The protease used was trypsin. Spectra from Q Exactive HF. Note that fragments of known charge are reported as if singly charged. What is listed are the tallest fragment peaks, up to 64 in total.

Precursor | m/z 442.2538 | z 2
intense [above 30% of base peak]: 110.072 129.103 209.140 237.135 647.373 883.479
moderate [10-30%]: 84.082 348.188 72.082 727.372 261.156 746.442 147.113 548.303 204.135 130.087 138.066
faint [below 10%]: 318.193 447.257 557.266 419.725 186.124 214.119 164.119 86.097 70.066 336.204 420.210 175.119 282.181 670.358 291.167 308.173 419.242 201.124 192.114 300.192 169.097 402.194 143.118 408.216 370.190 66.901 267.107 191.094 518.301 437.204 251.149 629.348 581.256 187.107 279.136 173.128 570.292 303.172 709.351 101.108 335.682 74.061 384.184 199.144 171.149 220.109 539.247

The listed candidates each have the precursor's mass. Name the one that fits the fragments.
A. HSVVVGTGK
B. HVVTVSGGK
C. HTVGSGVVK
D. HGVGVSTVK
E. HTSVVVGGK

HVVTVSGGK (B).

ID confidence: 0.99
What each peak is: 72.082: Imm-V | 74.061: Imm-T | 84.082: Imm-K-NH3 | 101.108: Imm-K | 110.072: Imm-H | 129.103: y(1)-H2O | 130.087: y(1)-NH3 | 147.113: y(1) | 171.149: int(VV-CO) | 173.128: int(VT-CO) | 186.124: y(2)-H2O | 187.107: y(2)-NH3 | 199.144: int(VV) | 201.124: int(VT) | 204.135: y(2) | 209.140: a(2) | 237.135: b(2) | 261.156: y(3) | 282.181: int(VVT-H2O) | 300.192: int(VVT) | 303.172: b(6)-H2O++ | 318.193: b(3)-H2O | 336.204: b(3) | 348.188: y(4) | 419.242: b(4)-H2O | 447.257: y(5) | 548.303: y(6) | 647.373: y(7) | 746.442: y(8)